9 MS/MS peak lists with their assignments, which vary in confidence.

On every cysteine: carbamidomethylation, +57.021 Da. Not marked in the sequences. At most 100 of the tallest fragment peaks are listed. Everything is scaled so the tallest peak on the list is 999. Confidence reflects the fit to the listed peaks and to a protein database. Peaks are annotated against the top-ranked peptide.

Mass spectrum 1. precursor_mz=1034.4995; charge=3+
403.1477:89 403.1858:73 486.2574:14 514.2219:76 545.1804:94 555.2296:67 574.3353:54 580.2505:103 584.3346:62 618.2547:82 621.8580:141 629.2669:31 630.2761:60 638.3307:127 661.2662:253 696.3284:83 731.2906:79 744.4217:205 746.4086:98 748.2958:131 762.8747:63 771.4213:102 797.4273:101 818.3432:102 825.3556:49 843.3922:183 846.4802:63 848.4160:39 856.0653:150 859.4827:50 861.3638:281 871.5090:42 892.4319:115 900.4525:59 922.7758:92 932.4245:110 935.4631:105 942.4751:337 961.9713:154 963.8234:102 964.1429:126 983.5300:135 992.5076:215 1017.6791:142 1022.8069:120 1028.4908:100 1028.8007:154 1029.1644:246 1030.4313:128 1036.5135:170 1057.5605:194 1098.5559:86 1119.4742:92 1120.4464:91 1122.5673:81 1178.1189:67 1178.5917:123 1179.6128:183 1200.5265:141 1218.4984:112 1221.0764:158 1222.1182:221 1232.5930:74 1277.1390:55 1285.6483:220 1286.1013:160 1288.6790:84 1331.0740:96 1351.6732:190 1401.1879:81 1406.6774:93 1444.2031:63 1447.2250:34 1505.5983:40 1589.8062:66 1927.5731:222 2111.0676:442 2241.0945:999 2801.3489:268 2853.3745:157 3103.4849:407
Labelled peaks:
ion	m/z
y(19)	2241.0945
y(16)++	942.4751
b(6)	661.2662
y(22)++	1285.6483
b(11)-H2O	1200.5265
b(7)	748.2958
precursor-H2O+++	1028.4908
y(6)	746.4086
b(10)	1119.4742
y(11)-NH3	1288.6790
b(5)-H2O	514.2219
b(4)	403.1858
y(25)++	1444.2031
y(22)-NH3++	1277.1390
y(7)	859.4827
y(4)-H2O	486.2574
What it could be:
1) DVSTEESIEEVTENHPEVFAILEDTLR [90%]
Calculated mass: 3100.4724 Da | Explained intensity: 25% | Protein's organism: Mus musculus

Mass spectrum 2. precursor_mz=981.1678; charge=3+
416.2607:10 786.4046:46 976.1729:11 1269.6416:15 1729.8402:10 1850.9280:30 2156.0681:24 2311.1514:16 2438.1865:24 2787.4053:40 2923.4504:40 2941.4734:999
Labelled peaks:
ion	m/z
precursor	2941.4734
y(7)	786.4046
y(26)	2787.4053
y(17)	1850.9280
y(23)	2438.1865
b(21)	2156.0681
b(16)	1729.8402
y(3)	416.2607
What it could be:
1) GPHLVQSDGTVPFWAHAGNAIPSADQIR [60%]
2) none of these [40%]

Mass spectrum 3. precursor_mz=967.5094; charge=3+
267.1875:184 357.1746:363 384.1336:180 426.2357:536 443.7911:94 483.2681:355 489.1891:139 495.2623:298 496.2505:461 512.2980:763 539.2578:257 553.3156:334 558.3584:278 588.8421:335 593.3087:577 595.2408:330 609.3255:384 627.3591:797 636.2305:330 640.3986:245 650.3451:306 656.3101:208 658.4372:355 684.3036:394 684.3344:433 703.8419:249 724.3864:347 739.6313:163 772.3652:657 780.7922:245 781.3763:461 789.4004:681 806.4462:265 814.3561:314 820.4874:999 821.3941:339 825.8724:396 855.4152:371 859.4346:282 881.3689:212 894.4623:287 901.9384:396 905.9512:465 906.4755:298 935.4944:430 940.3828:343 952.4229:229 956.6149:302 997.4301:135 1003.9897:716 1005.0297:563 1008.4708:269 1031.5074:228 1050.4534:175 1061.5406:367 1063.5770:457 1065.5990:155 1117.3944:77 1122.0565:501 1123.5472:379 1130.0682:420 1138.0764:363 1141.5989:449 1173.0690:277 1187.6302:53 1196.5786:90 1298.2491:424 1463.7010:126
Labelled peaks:
ion	m/z
y(7)	820.4874
b(5)	512.2980
y(15)++	905.9512
y(9)	1063.5770
b(6)-NH3	609.3255
y(20)++	1138.0764
y(10)++	588.8421
b(9)	894.4623
y(5)	558.3584
y(6)-NH3	640.3986
What it could be:
1) ISTPLNPGNPVNNQMFIQDYVANLLK [90%]
Calculated mass: 2899.4902 Da | Explained intensity: 19% | Protein's organism: Mus musculus

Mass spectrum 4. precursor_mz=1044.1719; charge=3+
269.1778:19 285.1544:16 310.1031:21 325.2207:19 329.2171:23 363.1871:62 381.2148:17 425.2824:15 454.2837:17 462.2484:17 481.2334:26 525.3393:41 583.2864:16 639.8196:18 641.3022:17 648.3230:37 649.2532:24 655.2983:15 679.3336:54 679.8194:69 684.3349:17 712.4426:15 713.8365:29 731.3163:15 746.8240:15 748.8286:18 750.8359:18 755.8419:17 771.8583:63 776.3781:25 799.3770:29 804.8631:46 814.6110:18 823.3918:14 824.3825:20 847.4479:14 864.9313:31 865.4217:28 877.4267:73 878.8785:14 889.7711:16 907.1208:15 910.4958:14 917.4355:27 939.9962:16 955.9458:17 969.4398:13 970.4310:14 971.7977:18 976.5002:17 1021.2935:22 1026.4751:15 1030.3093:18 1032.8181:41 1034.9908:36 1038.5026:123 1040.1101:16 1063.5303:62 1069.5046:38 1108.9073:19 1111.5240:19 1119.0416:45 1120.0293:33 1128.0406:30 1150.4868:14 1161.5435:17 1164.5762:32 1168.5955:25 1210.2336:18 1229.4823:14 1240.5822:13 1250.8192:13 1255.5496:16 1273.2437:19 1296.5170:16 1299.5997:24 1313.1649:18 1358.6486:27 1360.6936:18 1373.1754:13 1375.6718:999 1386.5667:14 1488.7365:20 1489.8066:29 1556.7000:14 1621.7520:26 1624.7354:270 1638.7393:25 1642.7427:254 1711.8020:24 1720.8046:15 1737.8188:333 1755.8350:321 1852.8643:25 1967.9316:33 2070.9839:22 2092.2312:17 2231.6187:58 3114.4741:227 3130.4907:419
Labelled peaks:
ion	m/z
y(13)	1375.6718
precursor	3130.4907
b(15)-H2O	1737.8188
b(15)	1755.8350
b(14)-H2O	1624.7354
b(14)	1642.7427
precursor-NH3+++	1038.5026
y(8)	877.4267
y(13)-NH3++	679.8194
y(3)	363.1871
y(10)	1063.5303
y(13)-H2O++	679.3336
b(20)-NH3++	1119.0416
b(5)	525.3393
b(19)-NH3++	1069.5046
y(6)	648.3230
y(11)	1164.5762
b(12)++	713.8365
y(13)-NH3	1358.6486
y(17)++	917.4355
b(16)	1852.8643
y(7)	776.3781
b(10)	1168.5955
b(23)++	1299.5997
b(3)	329.2171
y(14)	1488.7365
internal-VKP	325.2207
y(12)++	639.8196
y(9)	976.5002
y(4)	462.2484
b(8)	910.4958
What it could be:
1) TVKPVQQEEEEEDTLPNTSVTQDAVSEK [99%]
Calculated mass: 3129.4837 Da | Explained intensity: 68% | Protein's organism: Mus musculus

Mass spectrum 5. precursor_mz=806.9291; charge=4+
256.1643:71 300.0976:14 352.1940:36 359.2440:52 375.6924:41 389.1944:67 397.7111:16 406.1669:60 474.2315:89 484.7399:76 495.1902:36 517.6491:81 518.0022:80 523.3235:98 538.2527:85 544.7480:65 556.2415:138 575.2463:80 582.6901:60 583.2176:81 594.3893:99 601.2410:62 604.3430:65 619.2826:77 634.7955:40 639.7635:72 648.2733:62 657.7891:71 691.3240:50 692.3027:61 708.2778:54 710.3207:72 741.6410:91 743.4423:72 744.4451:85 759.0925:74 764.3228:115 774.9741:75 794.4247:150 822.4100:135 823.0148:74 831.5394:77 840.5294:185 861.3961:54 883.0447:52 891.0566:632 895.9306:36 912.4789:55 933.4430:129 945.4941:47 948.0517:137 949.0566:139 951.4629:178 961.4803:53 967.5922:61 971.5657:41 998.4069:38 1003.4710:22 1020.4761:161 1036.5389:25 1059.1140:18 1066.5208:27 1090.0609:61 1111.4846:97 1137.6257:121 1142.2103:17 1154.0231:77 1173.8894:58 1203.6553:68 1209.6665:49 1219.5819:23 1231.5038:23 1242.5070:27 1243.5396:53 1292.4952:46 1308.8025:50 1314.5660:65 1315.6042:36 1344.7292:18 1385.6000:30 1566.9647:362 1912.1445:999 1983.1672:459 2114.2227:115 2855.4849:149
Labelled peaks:
ion	m/z
y(16)	1912.1445
y(15)++	891.0566
y(17)	1983.1672
y(13)	1566.9647
y(14)++	840.5294
b(9)	951.4629
y(25)-H2O	2855.4849
b(10)++	556.2415
y(16)-NH3++	948.0517
b(8)	822.4100
b(9)-H2O	933.4430
y(19)++	1137.6257
y(18)	2114.2227
b(14)-H2O++	764.3228
b(10)	1111.4846
y(14)-H2O++	831.5394
y(13)-H2O++	774.9741
y(6)	743.4423
b(12)-H2O++	648.2733
b(7)-NH3	692.3027
y(3)	359.2440
y(11)-NH3	1308.8025
b(7)-H2O	691.3240
y(8)	971.5657
b(3)	352.1940
b(11)	1242.5070
y(23)++	1344.7292
What it could be:
1) TLHQGDGLECMAMTIQILLKLDRLDLAR [90%]
Calculated mass: 3223.6879 Da | Explained intensity: 56% | Protein's organism: Mus musculus

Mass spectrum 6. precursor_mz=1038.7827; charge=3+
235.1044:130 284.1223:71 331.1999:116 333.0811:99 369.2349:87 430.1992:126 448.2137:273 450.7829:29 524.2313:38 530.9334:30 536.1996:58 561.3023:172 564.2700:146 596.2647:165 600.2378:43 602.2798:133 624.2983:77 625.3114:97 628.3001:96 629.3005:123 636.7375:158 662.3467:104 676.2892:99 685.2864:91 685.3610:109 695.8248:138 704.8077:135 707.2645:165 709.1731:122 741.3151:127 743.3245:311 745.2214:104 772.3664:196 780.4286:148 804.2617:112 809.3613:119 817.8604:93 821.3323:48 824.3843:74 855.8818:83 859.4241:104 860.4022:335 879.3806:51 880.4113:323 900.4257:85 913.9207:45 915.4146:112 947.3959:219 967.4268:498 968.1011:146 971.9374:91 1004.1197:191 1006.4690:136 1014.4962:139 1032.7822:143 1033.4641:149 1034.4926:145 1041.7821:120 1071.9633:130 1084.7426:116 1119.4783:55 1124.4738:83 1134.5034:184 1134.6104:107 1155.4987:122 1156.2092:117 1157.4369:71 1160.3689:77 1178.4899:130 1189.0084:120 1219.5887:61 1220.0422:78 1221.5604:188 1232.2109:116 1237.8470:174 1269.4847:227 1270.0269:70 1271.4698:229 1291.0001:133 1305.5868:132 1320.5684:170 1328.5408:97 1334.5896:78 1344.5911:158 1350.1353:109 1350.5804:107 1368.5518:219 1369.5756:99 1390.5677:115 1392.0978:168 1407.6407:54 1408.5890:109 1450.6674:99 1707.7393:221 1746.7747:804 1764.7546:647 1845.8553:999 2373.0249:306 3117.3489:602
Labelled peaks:
ion	m/z
b(17)	1845.8553
b(16)	1746.7747
y(15)	1764.7546
b(7)	743.3245
y(3)	448.2137
y(10)	1269.4847
y(14)	1707.7393
y(11)	1368.5518
y(16)++	947.3959
b(11)	1221.5604
y(4)	561.3023
y(24)-H2O++	1392.0978
precursor-H2O+++	1032.7822
b(11)-H2O++	602.2798
y(12)++	741.3151
b(13)-NH3	1390.5677
b(12)	1350.5804
y(5)	662.3467
b(6)	628.3001
b(18)-H2O++	971.9374
y(23)-H2O++	1334.5896
internal-PDKADP	624.2983
internal-ADP	284.1223
What it could be:
1) SEPDKADPFSFEGPEIVDCDGCTIDWK [90%]
Calculated mass: 3113.3270 Da | Explained intensity: 36% | Protein's organism: Mus musculus

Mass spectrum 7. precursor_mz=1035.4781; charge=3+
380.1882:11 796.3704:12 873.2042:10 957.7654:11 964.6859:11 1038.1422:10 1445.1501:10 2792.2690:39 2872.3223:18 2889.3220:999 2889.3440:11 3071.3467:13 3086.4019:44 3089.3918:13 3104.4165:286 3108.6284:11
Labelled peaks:
ion	m/z
y(27)	2889.3220
precursor	3104.4165
y(26)	2792.2690
y(27)-NH3	2872.3223
y(27)++	1445.1501
What it could be:
1) TNPPGQSVSANTVAESHEGEFGCTLMDLR [60%]
2) none of these [40%]

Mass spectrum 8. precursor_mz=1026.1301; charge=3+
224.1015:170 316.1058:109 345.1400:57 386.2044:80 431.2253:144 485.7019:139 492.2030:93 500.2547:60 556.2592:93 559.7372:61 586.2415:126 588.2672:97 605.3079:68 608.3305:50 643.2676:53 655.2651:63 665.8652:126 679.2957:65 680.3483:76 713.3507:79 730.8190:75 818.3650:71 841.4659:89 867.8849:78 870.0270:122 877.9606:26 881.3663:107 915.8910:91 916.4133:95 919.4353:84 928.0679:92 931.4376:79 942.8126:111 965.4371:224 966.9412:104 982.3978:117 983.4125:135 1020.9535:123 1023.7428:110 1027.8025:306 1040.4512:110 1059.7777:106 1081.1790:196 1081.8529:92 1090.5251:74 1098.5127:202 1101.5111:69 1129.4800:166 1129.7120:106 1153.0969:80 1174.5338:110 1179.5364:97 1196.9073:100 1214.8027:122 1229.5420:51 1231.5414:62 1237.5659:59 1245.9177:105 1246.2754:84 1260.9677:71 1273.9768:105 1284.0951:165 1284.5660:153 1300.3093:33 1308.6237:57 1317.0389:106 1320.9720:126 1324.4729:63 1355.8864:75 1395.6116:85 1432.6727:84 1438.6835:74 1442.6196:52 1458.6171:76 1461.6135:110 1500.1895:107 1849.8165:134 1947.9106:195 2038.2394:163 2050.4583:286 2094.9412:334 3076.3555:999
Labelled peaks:
ion	m/z
precursor	3076.3555
b(21)	2094.9412
b(20)-H2O++	965.4371
b(22)++	1098.5127
b(20)	1947.9106
y(9)	1129.4800
b(25)-H2O++	1284.0951
y(8)	982.3978
y(7)	881.3663
y(4)	492.2030
y(16)++	867.8849
y(5)	655.2651
b(5)-H2O	500.2547
b(12)-H2O	1237.5659
y(13)-NH3	1442.6196
What it could be:
1) SPVSFSPTDHSLSTSSGSSVFTPEYDDSR [60%]
2) none of these [40%]

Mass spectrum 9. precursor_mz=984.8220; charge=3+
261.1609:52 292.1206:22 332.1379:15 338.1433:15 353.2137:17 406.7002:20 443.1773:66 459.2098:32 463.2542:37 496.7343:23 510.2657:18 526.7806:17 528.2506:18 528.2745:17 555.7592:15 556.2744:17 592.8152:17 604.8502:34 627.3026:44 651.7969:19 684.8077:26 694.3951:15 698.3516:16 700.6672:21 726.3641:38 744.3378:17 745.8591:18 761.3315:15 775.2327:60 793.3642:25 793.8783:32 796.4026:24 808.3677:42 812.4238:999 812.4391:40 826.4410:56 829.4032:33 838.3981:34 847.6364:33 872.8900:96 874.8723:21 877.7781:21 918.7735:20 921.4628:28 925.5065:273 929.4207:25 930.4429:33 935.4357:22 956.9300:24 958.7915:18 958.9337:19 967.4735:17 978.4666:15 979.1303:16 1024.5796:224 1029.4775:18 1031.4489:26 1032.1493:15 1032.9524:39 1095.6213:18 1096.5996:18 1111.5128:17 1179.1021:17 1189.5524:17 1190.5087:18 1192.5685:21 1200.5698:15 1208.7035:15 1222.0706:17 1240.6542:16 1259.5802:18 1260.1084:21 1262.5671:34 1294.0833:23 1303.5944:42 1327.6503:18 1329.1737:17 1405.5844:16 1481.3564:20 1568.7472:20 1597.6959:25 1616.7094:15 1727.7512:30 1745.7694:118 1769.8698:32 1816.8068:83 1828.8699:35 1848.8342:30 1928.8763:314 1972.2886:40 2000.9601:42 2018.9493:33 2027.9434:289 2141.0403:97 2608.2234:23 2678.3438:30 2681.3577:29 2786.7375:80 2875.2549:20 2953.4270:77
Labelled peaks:
ion	m/z
y(7)	812.4238
b(16)	1928.8763
b(17)	2027.9434
y(8)	925.5065
y(9)	1024.5796
b(18)	2141.0403
b(14)++	872.8900
internal-PSEE	443.1773
b(13)++	808.3677
y(8)++	463.2542
y(11)++	604.8502
internal-SEEL	459.2098
b(14)-NH3	1727.7512
b(13)-H2O	1597.6959
b(15)++	929.4207
b(8)++	496.7343
b(10)++	651.7969
y(10)	1095.6213
y(6)-NH3	698.3516
precursor-NH3+++	979.1303
y(11)	1208.7035
What it could be:
1) LCPQLQHDFYPSEELAVLPSQEVPR [90%]
Calculated mass: 2951.4487 Da | Explained intensity: 55% | Protein's organism: Mus musculus

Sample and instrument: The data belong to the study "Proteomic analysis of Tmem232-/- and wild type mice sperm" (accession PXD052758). The sample was obtained from Mus musculus. Digestion of the proteins employed trypsin. Acquisition was done on timsTOF Pro. Note that fragments of known charge are reported as if singly charged.